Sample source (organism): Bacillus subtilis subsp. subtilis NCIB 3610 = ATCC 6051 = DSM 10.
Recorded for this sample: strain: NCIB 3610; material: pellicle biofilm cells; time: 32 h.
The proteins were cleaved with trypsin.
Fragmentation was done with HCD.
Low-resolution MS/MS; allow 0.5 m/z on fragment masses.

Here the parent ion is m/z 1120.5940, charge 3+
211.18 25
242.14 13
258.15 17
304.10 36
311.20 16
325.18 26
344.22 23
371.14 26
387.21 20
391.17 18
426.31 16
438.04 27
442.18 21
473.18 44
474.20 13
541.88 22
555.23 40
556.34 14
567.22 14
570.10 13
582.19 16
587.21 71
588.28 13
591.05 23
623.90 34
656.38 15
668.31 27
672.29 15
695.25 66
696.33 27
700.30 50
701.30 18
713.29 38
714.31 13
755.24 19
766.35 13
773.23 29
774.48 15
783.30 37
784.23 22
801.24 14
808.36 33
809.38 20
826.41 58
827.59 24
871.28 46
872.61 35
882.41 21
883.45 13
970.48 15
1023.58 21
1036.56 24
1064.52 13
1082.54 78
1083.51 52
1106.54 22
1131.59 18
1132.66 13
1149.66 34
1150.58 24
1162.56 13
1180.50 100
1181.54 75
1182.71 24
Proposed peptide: IALQELSAPLIPVFENITVMPLVGTIDT[Phospho]ER
Estimated confidence: probable
Other possibilities: -
Calculated monoisotopic mass: 3358.7499 Da | Precursor mass error: +3.0 ppm | Intensity explained: 52% | From protein: RsbT co-antagonist protein RsbRA (rsbRA, P42409) | Location: 144-173 | Residues whose order the peaks leave open: I1-Q4, P9-L10, P12-V19, P21-L22, G24-T25, I26-T28, E29-R30
Explained peaks: 304.10 y2; 713.29 y5; 871.28 y7; 970.48 y8; 1180.50 y10; 656.38 y11 2+; 1106.54 y19 2+; 426.31 b4; 555.23 b5; 668.31 b6; 755.24 b7; 826.41 b8; 1036.56 b10; 1149.66 b11; 582.19 y4-H2O; 695.25 y5-H2O; 773.23 y7-H3PO4; 1082.54 y10-H3PO4; 808.36 b8-H2O; 1131.59 b11-H2O; 387.21 y3-H3PO4 or y7-H3PO4 2+; 1162.56 y20 2+ or y10-H2O; 556.34 b5 13C; 696.33 y5-H2O 13C; 714.31 y5 13C; 827.59 b8 13C; 1150.58 b11 13C; 1181.54 y10 13C